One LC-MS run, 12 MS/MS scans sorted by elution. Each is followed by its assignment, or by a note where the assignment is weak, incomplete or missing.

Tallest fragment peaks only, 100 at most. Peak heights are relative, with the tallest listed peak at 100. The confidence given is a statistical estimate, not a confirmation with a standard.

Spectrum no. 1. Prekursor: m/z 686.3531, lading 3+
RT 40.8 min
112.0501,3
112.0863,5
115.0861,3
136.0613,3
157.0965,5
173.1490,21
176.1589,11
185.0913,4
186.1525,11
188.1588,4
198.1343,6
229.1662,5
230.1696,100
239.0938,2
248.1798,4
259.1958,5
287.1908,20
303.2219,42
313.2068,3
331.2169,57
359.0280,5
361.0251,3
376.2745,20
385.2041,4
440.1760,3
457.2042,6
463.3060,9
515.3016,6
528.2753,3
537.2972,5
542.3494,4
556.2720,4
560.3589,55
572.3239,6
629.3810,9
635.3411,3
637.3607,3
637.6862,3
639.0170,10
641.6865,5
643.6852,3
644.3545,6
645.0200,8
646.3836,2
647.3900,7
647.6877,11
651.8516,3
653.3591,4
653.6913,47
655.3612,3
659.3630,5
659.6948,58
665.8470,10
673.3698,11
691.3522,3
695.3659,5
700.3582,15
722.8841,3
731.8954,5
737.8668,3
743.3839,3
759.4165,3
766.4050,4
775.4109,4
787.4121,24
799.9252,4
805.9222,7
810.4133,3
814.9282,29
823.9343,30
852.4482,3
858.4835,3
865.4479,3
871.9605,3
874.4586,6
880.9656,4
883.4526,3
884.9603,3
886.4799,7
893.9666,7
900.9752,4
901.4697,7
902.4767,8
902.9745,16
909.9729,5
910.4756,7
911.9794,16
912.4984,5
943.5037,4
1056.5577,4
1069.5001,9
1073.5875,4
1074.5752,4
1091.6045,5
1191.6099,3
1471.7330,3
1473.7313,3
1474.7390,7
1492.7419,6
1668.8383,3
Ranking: {"[TMT6plex]-TPSGTNVGSSGRS[Phospho]PSK[TMT6plex]": "strong, 90%"}
Assignments: 112.09 is immonium R-NH3, 230.17 is cleaved tag, 303.22 is a(1), 331.22 is b(1), 376.27 is y(1), 457.20 is internal-PSGTN, 463.31 is y(2), 515.30 is b(3), 537.30 is y(9)-H3PO4(2+), 542.35 is y(3)-H2O, 556.27 is internal-PSGTNV, 560.36 is y(3), 572.32 is b(4), 629.38 is y(4)-H3PO4, 653.69 is p-H3PO4(3+), 655.36 is b(5)-H2O, 665.85 is b(12)(2+), 673.37 is b(5), 700.36 is b(13)-H3PO4(2+), 722.88 is y(13)-H3PO4(2+), 759.42 is a(6), 766.41 is y(14)-H3PO4(2+), 787.41 is b(6), 814.93 is y(15)-H3PO4(2+), 858.48 is a(7), 865.45 is y(5)-H2O, 883.45 is y(5), 886.48 is b(7), 943.50 is b(8), 1073.59 is y(9)-H3PO4

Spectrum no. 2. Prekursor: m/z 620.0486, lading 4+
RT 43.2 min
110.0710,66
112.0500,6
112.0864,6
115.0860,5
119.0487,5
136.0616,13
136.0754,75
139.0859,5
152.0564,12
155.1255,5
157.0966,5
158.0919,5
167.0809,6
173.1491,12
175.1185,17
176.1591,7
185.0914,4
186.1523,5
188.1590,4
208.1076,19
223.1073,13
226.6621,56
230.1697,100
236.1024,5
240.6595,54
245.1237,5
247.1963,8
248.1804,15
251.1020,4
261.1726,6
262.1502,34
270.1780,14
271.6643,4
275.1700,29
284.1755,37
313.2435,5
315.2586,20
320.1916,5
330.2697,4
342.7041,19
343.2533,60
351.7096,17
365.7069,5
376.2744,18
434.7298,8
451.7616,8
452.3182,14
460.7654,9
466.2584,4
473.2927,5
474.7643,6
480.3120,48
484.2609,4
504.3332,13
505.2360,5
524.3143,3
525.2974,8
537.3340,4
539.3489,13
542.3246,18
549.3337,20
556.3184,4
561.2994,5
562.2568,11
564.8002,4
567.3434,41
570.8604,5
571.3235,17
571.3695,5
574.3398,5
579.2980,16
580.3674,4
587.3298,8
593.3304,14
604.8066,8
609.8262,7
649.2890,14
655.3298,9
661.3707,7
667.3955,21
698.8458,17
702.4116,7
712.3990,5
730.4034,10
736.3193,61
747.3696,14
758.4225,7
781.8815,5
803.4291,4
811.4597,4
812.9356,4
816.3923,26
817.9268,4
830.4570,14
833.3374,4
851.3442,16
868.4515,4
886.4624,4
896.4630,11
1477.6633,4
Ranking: {"[TMT6plex]-LHSYSS[Phospho]PSTK[TMT6plex]N[Deamidated]SSGGGESR": "strong, 90%"}
Assignments: 110.07 is immonium H, 112.09 is immonium R-NH3, 136.08 is immonium Y, 157.10 is internal-PS-CO, 158.09 is y(1)-NH3, 167.08 is internal-PS-H2O, 175.12 is y(1), 185.09 is internal-PS, 223.11 is internal-SY-CO, 230.17 is cleaved tag, 240.66 is b(2)(2+), 245.12 is y(2)-NH3, 251.10 is internal-SY, 262.15 is y(2), 275.17 is b(3)-H2O(2+), 284.18 is b(3)(2+), 315.26 is a(1), 343.25 is b(1), 365.71 is b(4)(2+), 452.32 is a(2), 473.29 is internal-K[TMT6plex]N[Deamidated], 480.31 is b(2), 505.24 is y(5), 539.35 is a(3), 549.33 is b(3)-H2O, 562.26 is y(6), 567.34 is b(3), 574.34 is internal-TK[TMT6plex]N[Deamidated], 604.81 is y(10)(2+), 649.29 is y(7), 655.33 is y(11)(2+), 661.37 is internal-STK[TMT6plex]N[Deamidated], 698.85 is y(12)(2+), 702.41 is a(4), 712.40 is b(4)-H2O, 730.40 is b(4), 736.32 is y(8), 747.37 is y(13)(2+), 758.42 is internal-PSTK[TMT6plex]N[Deamidated], 781.88 is y(14)-H3PO4(2+), 833.34 is y(9)-H2O, 851.34 is y(9), 886.46 is b(6)-H3PO4

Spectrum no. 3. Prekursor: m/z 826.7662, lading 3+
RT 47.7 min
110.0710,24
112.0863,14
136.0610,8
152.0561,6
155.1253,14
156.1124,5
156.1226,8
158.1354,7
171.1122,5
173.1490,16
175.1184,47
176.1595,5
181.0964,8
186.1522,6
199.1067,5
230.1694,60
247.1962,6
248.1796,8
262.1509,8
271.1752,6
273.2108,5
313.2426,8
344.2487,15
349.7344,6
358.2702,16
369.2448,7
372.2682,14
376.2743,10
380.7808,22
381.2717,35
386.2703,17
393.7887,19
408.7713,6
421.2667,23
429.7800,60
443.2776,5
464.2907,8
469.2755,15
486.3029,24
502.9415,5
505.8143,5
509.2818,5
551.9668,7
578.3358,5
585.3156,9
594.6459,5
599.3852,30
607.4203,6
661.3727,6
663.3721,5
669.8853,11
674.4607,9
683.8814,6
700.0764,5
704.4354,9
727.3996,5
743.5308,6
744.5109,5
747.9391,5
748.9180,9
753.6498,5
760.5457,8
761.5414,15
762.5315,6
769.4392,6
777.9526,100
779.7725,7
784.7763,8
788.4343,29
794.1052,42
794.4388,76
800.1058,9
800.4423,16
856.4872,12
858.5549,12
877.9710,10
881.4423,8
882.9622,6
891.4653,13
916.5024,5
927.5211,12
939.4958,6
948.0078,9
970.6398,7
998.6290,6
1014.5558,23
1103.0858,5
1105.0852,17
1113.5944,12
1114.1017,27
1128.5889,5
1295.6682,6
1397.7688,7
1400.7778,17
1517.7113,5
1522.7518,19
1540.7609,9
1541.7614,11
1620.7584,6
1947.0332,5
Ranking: {"[TMT6plex]-RK[TMT6plex]N[Deamidated]S[Phospho]TGSGHSAQELPTIR": "strong, 90%"}
Assignments: 110.07 is immonium H, 112.09 is immonium R-NH3, 175.12 is y(1), 230.17 is cleaved tag, 271.18 is y(2)-NH3, 372.27 is b(2)(2+), 386.27 is b(1), 421.27 is b(3)-NH3(2+), 429.78 is b(3)(2+), 464.29 is b(4)-H3PO4(2+), 469.28 is y(4)-NH3, 486.30 is y(4), 599.39 is y(5), 683.88 is b(9)-H3PO4(2+), 727.40 is b(10)-H3PO4(2+), 743.53 is b(2), 794.11 is p-H3PO4(3+), 794.44 is p-H3PO4(3+)+i, 856.49 is y(7), 858.55 is b(3), 891.47 is b(13)-H3PO4(2+), 927.52 is y(8), 948.01 is b(14)-H3PO4(2+), 1014.56 is y(9), 1295.67 is y(12), 1522.75 is y(15)-H3PO4

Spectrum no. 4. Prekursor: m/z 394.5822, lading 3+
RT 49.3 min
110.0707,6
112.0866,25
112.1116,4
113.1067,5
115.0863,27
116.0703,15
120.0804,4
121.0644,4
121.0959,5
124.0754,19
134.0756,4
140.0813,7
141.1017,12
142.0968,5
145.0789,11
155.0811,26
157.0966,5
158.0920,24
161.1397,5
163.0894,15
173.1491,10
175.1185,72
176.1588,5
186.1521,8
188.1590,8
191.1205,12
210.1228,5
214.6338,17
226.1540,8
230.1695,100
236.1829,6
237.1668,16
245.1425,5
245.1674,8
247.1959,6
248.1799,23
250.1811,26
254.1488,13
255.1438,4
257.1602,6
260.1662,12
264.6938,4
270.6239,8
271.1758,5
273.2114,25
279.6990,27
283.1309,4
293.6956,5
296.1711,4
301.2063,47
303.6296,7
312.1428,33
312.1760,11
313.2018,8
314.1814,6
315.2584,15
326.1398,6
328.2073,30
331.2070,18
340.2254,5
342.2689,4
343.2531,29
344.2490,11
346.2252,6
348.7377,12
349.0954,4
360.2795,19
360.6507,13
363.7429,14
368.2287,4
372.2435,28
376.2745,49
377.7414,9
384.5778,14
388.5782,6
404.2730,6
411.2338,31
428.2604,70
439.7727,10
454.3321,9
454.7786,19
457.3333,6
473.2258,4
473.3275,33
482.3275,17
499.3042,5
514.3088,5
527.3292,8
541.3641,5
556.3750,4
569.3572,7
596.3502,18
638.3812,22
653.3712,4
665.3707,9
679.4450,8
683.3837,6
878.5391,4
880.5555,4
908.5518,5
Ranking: {"[TMT6plex]-LRSS[Dehydrated]VPGVR": "strong, 90%"}
Assignments: 112.09 is immonium R-NH3, 158.09 is y(1)-NH3, 175.12 is y(1), 214.63 is y(4)(2+), 230.17 is cleaved tag, 250.18 is b(2)(2+), 254.15 is internal-VPG, 257.16 is y(2)-NH3, 293.70 is b(3)(2+), 314.18 is y(3)-NH3, 315.26 is a(1), 328.21 is b(4)(2+), 331.21 is y(3), 343.25 is b(1), 377.74 is b(5)(2+), 388.58 is p-H2O(3+), 411.23 is y(4)-NH3, 428.26 is y(4), 454.78 is b(7)(2+), 482.33 is b(2)-NH3, 527.33 is y(5), 569.36 is b(3)-NH3, 596.35 is y(6), 638.38 is b(4)-NH3, 665.37 is y(7)-H2O, 683.38 is y(7), 880.56 is a(7), 908.55 is b(7)

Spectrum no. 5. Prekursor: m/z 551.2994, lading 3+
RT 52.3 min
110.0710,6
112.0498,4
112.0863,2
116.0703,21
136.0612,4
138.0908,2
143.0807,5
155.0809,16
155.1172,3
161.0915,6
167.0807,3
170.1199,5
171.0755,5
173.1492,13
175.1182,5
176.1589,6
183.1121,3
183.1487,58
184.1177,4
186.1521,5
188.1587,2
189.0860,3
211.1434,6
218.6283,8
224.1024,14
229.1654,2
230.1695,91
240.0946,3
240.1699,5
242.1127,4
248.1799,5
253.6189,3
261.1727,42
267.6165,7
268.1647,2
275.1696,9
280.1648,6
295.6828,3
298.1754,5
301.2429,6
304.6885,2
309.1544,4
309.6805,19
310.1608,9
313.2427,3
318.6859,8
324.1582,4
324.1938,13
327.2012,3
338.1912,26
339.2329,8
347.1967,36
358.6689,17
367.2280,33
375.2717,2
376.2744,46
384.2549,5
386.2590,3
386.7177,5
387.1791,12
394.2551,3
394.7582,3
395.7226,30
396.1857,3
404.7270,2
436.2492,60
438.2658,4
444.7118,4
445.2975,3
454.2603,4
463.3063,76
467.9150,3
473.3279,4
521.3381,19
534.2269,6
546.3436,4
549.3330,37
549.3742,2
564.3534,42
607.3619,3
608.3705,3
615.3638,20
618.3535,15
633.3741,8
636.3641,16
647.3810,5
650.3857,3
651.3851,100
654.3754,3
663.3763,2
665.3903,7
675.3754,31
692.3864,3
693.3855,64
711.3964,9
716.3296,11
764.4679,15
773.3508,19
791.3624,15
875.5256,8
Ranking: {"[TMT6plex]-HS[Phospho]ISGPISTSK[TMT6plex]": "very strong, 99%"}
Assignments: 110.07 is immonium H, 155.08 is internal-GP, 161.09 is internal-ST-CO, 171.08 is internal-ST-H2O, 183.15 is internal-PI-CO, 184.12 is b(1)(2+), 189.09 is internal-ST, 211.14 is internal-PI, 218.63 is b(2)-H3PO4(2+), 224.10 is internal-SGP-H2O, 230.17 is cleaved tag, 242.11 is internal-SGP, 267.62 is b(2)(2+), 268.16 is internal-GPI, 275.17 is b(3)-H3PO4(2+), 280.16 is internal-PIS-H2O, 298.18 is internal-PIS, 318.69 is b(4)-H3PO4(2+), 324.16 is b(3)(2+), 339.23 is a(1), 347.20 is b(5)-H3PO4(2+), 358.67 is b(4)-H2O(2+), 367.23 is b(1), 376.27 is y(1), 387.18 is b(5)-H2O(2+), 395.72 is b(6)-H3PO4(2+), 396.19 is b(5)(2+), 436.25 is b(2)-H3PO4, 444.71 is b(6)(2+), 445.30 is y(2)-H2O, 463.31 is y(2), 534.23 is b(2), 546.34 is y(3)-H2O, 549.33 is b(3)-H3PO4, 564.35 is y(3), 633.37 is y(4)-H2O, 636.36 is b(4)-H3PO4, 651.39 is y(4), 693.39 is b(5)-H3PO4, 716.33 is b(4)-H2O, 764.47 is y(5), 773.35 is b(5)-H2O, 791.36 is b(5)

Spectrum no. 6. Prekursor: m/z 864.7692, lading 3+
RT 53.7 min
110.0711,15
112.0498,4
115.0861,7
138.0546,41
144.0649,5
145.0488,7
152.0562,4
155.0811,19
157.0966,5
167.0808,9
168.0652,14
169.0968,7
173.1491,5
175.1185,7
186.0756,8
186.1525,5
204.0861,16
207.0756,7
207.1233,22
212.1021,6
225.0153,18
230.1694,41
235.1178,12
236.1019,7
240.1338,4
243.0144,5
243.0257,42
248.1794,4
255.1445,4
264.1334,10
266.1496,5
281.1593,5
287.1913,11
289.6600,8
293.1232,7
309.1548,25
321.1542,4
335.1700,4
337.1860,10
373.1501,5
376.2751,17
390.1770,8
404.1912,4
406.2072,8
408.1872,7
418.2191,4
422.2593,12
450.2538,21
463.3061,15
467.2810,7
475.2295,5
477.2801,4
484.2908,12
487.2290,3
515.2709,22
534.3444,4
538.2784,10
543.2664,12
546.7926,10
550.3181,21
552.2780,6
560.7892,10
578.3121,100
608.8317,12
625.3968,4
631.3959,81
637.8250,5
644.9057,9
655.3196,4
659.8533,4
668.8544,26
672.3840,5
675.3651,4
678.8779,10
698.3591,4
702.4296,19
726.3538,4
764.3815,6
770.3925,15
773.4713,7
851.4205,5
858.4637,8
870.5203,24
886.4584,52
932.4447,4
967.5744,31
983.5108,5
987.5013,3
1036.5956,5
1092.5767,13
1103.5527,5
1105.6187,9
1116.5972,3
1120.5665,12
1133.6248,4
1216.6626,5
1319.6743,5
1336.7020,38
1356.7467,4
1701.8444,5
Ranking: {"[TMT6plex]-GYQPPNPHPGPSS[Phospho]PPAAPASK[TMT6plex]": "strong, 85%", "[TMT6plex]-GYQPPNPHPGPS[Phospho]SPPAAPASK[TMT6plex]": "very weak, 10%"}
Assignments (best match): 110.07 is immonium H, 155.08 is internal-PG, 169.10 is internal-PA, 207.12 is internal-PH-CO, 212.10 is internal-PN, 230.17 is cleaved tag, 235.12 is internal-PH, 240.13 is internal-PAA, 266.15 is internal-PPA, 287.19 is b(1), 309.15 is internal-PPN, 337.19 is internal-PPAA, 376.28 is y(1), 406.21 is internal-PPNP, 422.26 is a(2), 450.25 is b(2), 463.31 is y(2), 484.29 is y(8)(2+), 534.34 is y(3), 543.27 is internal-PPNPH, 550.32 is a(3), 552.28 is b(8)-NH3(2+), 560.79 is b(8)(2+), 578.31 is b(3), 631.40 is y(4), 637.83 is b(10)(2+), 675.37 is b(4), 702.43 is y(5), 764.38 is b(13)-H3PO4(2+), 773.47 is y(6), 858.46 is a(6), 870.52 is y(7), 886.46 is b(6), 967.57 is y(8), 983.51 is b(7), 1036.60 is y(9)-H3PO4, 1092.58 is a(8), 1103.55 is b(8)-NH3, 1120.57 is b(8)

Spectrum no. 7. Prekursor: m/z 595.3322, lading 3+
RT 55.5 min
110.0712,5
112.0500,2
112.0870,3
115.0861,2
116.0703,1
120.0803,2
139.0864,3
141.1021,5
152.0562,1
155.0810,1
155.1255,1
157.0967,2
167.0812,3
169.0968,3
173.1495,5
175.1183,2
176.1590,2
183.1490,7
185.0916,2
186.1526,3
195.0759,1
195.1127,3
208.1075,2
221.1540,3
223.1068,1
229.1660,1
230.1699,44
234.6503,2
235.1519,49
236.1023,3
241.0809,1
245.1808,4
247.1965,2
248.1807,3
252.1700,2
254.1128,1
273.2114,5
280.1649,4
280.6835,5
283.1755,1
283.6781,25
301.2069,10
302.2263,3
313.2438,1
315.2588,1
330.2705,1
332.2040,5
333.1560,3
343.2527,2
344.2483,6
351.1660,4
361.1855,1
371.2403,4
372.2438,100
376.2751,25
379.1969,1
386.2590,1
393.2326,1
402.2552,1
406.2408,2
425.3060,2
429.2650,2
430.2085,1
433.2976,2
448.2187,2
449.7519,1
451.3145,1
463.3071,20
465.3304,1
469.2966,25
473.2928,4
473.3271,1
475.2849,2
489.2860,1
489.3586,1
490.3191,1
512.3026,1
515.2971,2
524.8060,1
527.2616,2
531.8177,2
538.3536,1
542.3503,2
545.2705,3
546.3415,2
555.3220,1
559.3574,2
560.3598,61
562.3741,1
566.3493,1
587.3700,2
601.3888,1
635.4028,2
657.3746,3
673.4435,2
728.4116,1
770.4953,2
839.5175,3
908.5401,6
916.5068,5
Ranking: {"[TMT6plex]-AAPPPPSS[Phospho]PLPSK[TMT6plex]": "moderate, 70%", "[TMT6plex]-AAPPPPS[Phospho]SPLPSK[TMT6plex]": "very weak, 30%"}
Assignments (best match): 141.10 is internal-AP-CO, 157.10 is internal-PS-CO, 167.08 is internal-PS-H2O, 169.10 is internal-AP, 185.09 is internal-PS, 195.11 is internal-PP, 230.17 is cleaved tag, 273.21 is a(1), 280.68 is y(3)(2+), 301.21 is b(1), 344.25 is a(2), 372.24 is b(2), 376.28 is y(1), 379.20 is internal-PPPS, 463.31 is y(2), 469.30 is b(3), 512.30 is y(8)-H3PO4(2+), 538.35 is a(4), 542.35 is y(3)-H2O, 560.36 is y(3), 566.35 is b(4), 673.44 is y(4), 770.50 is y(5), 839.52 is y(6)-H3PO4, 916.51 is b(8)-H3PO4

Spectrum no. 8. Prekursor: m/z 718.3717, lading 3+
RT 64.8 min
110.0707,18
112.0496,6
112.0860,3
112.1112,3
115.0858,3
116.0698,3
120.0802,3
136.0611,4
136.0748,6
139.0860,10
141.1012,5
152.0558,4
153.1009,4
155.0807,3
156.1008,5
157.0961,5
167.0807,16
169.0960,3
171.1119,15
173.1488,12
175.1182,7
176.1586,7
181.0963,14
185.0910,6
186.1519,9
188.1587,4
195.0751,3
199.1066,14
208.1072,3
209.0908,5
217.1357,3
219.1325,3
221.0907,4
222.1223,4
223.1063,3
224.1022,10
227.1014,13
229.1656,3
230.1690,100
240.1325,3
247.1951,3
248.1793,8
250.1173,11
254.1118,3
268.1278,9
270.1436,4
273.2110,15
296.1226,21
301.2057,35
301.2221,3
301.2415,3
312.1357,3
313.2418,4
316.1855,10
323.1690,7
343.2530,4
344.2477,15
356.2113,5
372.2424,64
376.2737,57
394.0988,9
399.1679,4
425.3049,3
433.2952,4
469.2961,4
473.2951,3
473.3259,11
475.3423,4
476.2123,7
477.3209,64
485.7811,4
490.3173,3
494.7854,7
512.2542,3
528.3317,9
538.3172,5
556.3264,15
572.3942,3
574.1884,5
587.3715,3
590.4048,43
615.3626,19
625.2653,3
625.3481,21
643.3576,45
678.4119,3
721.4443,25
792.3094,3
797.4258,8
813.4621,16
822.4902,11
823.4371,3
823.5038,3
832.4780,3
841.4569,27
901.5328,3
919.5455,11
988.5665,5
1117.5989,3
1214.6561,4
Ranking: {"[TMT6plex]-AAPSSPTPES[Phospho]PTMLTK[TMT6plex]": "very strong, 99%"}
Assignments: 141.10 is internal-AP-CO, 157.10 is internal-PS-CO, 167.08 is internal-PS-H2O, 169.10 is internal-AP, 171.11 is internal-PT-CO, 181.10 is internal-PT-H2O, 185.09 is internal-PS, 199.11 is internal-PT, 209.09 is internal-PE-H2O, 227.10 is internal-PE, 230.17 is cleaved tag, 273.21 is a(1), 301.21 is b(1), 344.25 is a(2), 372.24 is b(2), 376.27 is y(1), 394.10 is internal-PES[Phospho], 469.30 is b(3), 477.32 is y(2), 494.79 is y(7)-H3PO4(2+), 528.33 is a(4), 538.32 is b(4)-H2O, 556.33 is b(4), 572.39 is y(3)-H2O, 590.40 is y(3), 615.36 is a(5), 625.35 is b(5)-H2O, 643.36 is b(5), 721.44 is y(4), 813.46 is a(7), 822.49 is y(5), 841.46 is b(7), 901.53 is y(6)-H2O, 919.55 is y(6), 988.57 is y(7)-H3PO4, 1117.60 is y(8)-H3PO4, 1214.66 is y(9)-H3PO4

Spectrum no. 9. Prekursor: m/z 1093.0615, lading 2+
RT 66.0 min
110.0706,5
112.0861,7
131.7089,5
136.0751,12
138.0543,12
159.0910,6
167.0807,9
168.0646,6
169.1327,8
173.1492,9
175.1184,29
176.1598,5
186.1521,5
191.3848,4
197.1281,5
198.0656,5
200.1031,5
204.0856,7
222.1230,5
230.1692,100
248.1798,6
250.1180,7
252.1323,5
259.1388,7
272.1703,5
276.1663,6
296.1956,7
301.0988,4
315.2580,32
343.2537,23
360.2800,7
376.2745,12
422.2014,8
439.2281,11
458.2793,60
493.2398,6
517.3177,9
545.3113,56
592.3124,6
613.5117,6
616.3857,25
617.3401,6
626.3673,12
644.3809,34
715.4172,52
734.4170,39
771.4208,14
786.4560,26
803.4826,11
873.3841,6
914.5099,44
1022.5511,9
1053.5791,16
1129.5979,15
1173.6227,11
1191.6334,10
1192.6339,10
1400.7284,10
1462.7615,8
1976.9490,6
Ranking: {"[TMT6plex]-IDSVAAQPTATS[Phospho]PVVYTR": "moderate, 80%", "[TMT6plex]-IDSVAAQPT[Phospho]ATSPVVYTR": "very weak, 10%", "[TMT6plex]-IDSVAAQPTAT[Phospho]SPVVYTR": "very weak, 5%"}
Assignments (best match): 112.09 is immonium R-NH3, 136.08 is immonium Y, 169.13 is internal-PV-CO, 175.12 is y(1), 197.13 is internal-PV, 200.10 is internal-AQ, 230.17 is cleaved tag, 259.14 is y(2)-NH3, 276.17 is y(2), 296.20 is internal-PVV, 315.26 is a(1), 343.25 is b(1), 422.20 is y(3)-NH3, 439.23 is y(3), 458.28 is b(2), 517.32 is a(3), 545.31 is b(3), 616.39 is a(4), 626.37 is b(4)-H2O, 644.38 is b(4), 715.42 is b(5), 734.42 is y(6), 786.46 is b(6), 914.51 is b(7), 1173.62 is y(11)-H3PO4

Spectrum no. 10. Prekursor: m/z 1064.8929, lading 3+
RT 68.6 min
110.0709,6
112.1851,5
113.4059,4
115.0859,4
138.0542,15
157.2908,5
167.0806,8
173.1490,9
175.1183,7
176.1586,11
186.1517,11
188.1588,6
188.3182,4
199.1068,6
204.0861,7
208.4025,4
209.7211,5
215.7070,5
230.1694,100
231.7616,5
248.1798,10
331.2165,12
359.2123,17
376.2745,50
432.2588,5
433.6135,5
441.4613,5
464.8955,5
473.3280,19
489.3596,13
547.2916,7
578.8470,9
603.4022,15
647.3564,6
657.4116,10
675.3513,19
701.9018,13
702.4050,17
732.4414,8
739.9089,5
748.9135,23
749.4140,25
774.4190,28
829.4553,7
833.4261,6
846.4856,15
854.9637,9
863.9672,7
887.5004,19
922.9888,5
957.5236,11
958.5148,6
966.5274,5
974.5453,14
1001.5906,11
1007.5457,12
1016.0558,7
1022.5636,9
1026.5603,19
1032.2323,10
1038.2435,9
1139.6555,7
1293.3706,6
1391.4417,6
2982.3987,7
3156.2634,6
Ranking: {"[TMT6plex]-ETSQVILRPSSS[Phospho]PNPTTIQNENLK[TMT6plex] selected as M+1": "moderate, 65%", "[TMT6plex]-ETSQVILRPSS[Phospho]SPNPTTIQNENLK[TMT6plex] selected as M+1": "very weak, 10%", "[TMT6plex]-ETSQVILRPS[Phospho]SSPN[Deamidated]PTTIQNENLK[TMT6plex]": "very weak, 10%", "[TMT6plex]-ETSQVILRPS[Phospho]SSPNPTTIQNENLK[TMT6plex] selected as M+1": "very weak, 10%"}
Assignments (best match): 230.17 is cleaved tag, 331.22 is a(1), 359.21 is b(1), 376.27 is y(1), 489.36 is y(2), 547.29 is b(3), 578.85 is b(8)(2+), 603.40 is y(3), 647.36 is a(4), 675.35 is b(4), 732.44 is y(4), 748.91 is b(12)-H3PO4(2+), 749.41 is b(12)-H3PO4(2+)+i, 774.42 is b(5), 829.46 is y(5)-NH3, 846.49 is y(5), 887.50 is b(6), 957.52 is y(6)-NH3, 974.55 is y(6), 1139.66 is b(8)-NH3

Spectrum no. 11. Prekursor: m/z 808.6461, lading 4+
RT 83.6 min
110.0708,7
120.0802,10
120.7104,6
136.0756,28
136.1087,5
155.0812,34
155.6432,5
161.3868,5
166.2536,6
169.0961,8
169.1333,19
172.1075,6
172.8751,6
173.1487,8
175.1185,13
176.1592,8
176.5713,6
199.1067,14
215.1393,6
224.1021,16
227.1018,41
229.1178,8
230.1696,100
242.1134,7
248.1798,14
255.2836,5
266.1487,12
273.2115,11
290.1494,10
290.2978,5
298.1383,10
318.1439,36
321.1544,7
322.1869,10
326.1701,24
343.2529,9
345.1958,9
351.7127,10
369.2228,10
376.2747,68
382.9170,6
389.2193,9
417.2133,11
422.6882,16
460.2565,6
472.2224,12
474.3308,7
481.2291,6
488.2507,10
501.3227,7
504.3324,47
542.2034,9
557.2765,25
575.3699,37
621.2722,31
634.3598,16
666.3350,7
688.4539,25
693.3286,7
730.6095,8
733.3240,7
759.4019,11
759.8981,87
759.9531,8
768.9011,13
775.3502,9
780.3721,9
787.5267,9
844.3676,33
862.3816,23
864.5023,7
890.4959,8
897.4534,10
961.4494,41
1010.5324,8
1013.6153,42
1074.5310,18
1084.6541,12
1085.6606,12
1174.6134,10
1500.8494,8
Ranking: {"[TMT6plex]-M[Oxidation]EDPGSVLSTAC[Carbamidomethyl]GT[Phospho]PGYVAPEVLAQK[TMT6plex]": "weak, 50%", "[TMT6plex]-M[Oxidation]EDPGSVLS[Phospho]TAC[Carbamidomethyl]GTPGYVAPEVLAQK[TMT6plex]": "very weak, 20%", "[TMT6plex]-M[Oxidation]EDPGSVLST[Phospho]AC[Carbamidomethyl]GTPGYVAPEVLAQK[TMT6plex]": "very weak, 20%"}
Assignments (best match): 136.08 is immonium Y, 224.10 is internal-PGS-H2O, 230.17 is cleaved tag, 242.11 is internal-PGS, 298.14 is internal-APE, 318.14 is internal-PGY, 326.17 is internal-PEV, 376.27 is y(1), 417.21 is internal-PGYV, 488.25 is internal-PGYVA, 504.33 is y(2), 557.28 is b(3)-CH4SO, 575.37 is y(3), 621.27 is b(3), 688.45 is y(4), 775.35 is b(5), 787.53 is y(5), 844.37 is b(6)-H2O, 862.38 is b(6), 897.45 is b(7)-CH4SO, 961.45 is b(7), 1010.53 is b(8)-CH4SO, 1013.62 is y(7), 1074.53 is b(8), 1084.65 is y(8), 1085.66 is y(8)+i, 1500.85 is y(12)

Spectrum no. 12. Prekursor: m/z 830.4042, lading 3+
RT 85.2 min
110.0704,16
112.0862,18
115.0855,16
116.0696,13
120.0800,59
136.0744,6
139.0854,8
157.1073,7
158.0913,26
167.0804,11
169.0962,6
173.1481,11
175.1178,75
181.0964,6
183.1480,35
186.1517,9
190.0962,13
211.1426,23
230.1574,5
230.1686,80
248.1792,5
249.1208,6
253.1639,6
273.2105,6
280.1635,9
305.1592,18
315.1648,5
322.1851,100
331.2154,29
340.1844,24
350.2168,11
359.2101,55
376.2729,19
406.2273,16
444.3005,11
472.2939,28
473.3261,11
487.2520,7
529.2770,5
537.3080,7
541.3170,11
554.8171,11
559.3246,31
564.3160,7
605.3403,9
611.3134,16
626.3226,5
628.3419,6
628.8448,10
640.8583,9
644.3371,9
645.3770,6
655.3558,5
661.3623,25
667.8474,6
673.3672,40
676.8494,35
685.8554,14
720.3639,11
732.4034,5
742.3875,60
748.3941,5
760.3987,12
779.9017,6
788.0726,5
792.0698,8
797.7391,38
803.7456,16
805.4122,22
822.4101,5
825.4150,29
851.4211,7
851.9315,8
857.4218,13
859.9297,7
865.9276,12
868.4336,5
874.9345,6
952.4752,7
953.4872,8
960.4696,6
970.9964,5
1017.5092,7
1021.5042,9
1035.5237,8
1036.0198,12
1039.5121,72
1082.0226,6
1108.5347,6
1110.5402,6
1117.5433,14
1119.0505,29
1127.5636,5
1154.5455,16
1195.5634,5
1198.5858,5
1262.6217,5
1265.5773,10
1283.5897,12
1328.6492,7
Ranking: {"[TMT6plex]-ELSNSPLREN[Deamidated]S[Phospho]FGSPLEFR": "strong, 90%"}
Assignments: 112.09 is immonium R-NH3, 120.08 is immonium F, 157.11 is y(1)-H2O, 158.09 is y(1)-NH3, 175.12 is y(1), 183.15 is internal-PL-CO, 211.14 is internal-PL, 230.17 is cleaved tag, 305.16 is y(2)-NH3, 315.16 is internal-LSN, 322.19 is y(2), 331.22 is a(1), 340.18 is internal-PLE, 359.21 is b(1), 444.30 is a(2), 472.29 is b(2), 487.25 is internal-PLEF, 541.32 is b(3)-H2O, 554.82 is b(8)-H2O(2+), 559.32 is b(3), 564.32 is y(4), 611.31 is internal-PLREN[Deamidated], 628.34 is b(9)(2+), 644.34 is y(5)-NH3, 645.38 is a(4), 655.36 is b(4)-H2O, 661.36 is y(5), 673.37 is b(4), 676.85 is b(10)-H2O(2+), 685.86 is b(10)(2+), 720.36 is b(11)-H3PO4(2+), 732.40 is a(5), 742.39 is b(5)-H2O, 748.39 is y(6), 760.40 is b(5), 797.74 is p-H3PO4(3+), 805.41 is y(7), 822.41 is b(13)-H3PO4(2+), 859.93 is y(15)-H3PO4(2+), 865.93 is b(14)-H3PO4(2+), 952.48 is y(8), 971.00 is b(16)-H3PO4(2+), 1021.50 is y(9)-H3PO4, 1265.58 is y(11)-H3PO4

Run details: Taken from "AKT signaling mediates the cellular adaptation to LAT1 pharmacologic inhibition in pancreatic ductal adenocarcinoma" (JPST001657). Sample: Homo sapiens. Peptides were generated by digestion with trypsin. Instrument: Q Exactive.